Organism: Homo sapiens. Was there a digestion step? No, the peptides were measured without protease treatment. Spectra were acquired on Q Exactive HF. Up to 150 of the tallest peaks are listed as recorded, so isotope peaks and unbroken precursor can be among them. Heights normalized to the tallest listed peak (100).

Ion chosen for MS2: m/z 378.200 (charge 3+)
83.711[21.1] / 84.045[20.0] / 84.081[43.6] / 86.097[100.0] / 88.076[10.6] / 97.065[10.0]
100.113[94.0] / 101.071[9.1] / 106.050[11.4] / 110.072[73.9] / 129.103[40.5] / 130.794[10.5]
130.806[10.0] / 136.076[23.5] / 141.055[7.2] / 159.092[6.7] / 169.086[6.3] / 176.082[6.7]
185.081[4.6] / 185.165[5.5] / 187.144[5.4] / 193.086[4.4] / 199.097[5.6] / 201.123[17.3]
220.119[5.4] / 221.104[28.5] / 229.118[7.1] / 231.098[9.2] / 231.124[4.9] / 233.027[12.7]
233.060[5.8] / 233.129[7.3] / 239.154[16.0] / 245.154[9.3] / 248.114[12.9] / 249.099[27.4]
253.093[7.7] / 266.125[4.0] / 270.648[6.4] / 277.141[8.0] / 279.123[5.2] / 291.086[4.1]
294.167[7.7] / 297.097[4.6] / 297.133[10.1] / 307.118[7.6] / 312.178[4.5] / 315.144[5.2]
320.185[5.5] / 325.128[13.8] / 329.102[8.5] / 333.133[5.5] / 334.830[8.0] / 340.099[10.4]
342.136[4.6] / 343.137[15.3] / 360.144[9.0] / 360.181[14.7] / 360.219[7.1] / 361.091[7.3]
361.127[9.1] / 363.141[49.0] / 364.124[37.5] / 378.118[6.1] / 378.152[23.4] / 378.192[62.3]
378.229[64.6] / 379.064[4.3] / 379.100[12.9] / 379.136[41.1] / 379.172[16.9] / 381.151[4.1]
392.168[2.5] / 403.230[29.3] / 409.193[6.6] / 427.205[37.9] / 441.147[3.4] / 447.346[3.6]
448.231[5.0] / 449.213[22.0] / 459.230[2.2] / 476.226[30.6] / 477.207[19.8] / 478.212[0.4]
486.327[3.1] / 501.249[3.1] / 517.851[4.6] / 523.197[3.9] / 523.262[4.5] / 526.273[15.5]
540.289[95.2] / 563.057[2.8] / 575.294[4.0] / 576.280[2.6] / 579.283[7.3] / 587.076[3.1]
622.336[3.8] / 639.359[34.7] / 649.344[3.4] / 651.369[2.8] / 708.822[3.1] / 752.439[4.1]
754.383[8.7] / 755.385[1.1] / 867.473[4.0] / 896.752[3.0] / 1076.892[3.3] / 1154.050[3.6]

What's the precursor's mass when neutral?
A neutral mass of 1131.578 Da follows from (m/z − 1.00728) × 3.

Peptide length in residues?
Its length is 9 residues.

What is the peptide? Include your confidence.
  QHDIVHRDL (prob. 99%)

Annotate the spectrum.
| m/z | ion |
|---|---|
| 84.05 | immonium Q-NH3 |
| 86.10 | immonium L/I |
| 101.07 | a1 |
| 110.07 | immonium H |
| 229.12 | y2-H2O |
| 248.11 | b2-H2O |
| 249.10 | b2-NH3 |
| 253.09 | internal HD |
| 266.13 | b2 |
| 270.65 | y4 2+ |
| 294.17 | internal HR |
| 320.19 | y5 2+ |
| 363.14 | b3-H2O |
| 364.12 | b3-NH3 |
| 381.15 | b3 |
| 403.23 | y3 |
| 409.19 | internal HRD |
| 476.23 | b4-H2O |
| 477.21 | b4-NH3 |
| 478.21 | b4-NH3 iso1 |
| 501.25 | b8 2+ |
| 523.26 | y4-NH3 |
| 540.29 | y4 |
| 575.29 | b5-H2O |
| 576.28 | b5-NH3 |
| 622.34 | y5-NH3 |
| 639.36 | y5 |
| 752.44 | y6 |
| 867.47 | y7 |

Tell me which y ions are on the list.
y3, y4, y5, y6 and y7.

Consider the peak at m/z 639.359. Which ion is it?
m/z 639.359 represents y5, namely the last 5 residues (VHRDL), charge 1+.